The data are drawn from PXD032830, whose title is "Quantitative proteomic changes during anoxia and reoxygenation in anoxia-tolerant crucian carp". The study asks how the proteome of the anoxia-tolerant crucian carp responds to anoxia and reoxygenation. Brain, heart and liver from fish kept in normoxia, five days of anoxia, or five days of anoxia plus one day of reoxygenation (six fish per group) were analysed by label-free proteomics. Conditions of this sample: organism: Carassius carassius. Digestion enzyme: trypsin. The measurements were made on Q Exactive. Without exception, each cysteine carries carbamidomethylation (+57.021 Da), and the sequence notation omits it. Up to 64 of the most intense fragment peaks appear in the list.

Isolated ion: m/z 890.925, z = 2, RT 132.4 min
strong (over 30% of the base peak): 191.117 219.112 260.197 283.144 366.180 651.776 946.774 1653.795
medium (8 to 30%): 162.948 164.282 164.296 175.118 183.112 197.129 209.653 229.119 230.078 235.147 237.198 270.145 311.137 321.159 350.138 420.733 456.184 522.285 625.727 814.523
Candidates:
* AFFYVNDDSLSFDIK [0.75]
Neutral mass: 1779.835 Da
Interpreted peaks: 191.117 (a2); 219.112 (b2); 260.197 (y2); 366.180 (b3); 522.285 (y4)